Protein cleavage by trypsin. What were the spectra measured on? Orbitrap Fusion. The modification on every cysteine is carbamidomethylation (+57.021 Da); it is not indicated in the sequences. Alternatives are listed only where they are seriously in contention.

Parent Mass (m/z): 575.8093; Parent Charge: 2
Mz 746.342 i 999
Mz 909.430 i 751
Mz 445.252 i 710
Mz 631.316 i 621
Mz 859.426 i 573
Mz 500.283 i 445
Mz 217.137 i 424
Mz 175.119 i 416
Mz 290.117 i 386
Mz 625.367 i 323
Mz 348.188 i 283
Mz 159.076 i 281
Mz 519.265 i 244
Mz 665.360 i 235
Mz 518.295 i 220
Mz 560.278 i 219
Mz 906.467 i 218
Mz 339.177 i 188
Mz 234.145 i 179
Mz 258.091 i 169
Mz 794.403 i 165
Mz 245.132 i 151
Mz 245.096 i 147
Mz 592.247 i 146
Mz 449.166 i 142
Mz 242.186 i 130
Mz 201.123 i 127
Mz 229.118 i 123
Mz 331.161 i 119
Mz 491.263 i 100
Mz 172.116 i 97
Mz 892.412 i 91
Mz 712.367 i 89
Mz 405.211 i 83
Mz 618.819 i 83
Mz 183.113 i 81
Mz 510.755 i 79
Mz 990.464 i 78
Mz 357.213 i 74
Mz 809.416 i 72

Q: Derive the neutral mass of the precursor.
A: 1149.604 Da, found by subtracting 1.00728 from the m/z and multiplying the difference by 2.

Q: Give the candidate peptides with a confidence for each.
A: {"LKDEFGLNSK": "99%"}

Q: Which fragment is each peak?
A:
234.15: y(2)
242.19: b(2)
331.16: y(3)-NH3
348.19: y(3)
357.21: b(3)
449.17: internal DEFG
500.28: y(5)-H2O
510.76: y(9)-NH3++
518.30: y(5)
519.27: y(9)++
665.36: y(6)
794.40: y(7)
892.41: y(8)-NH3
909.43: y(8)
Probably co-isolated: TGMLDADGNVR/2 at m/z 574.77, with b(2) 159.08, y(1) 175.12, b(3) 290.12, y(4) 445.25, y(5) 560.28, y(6) 631.32, y(7) 746.34, y(8) 859.43, y(9) 990.46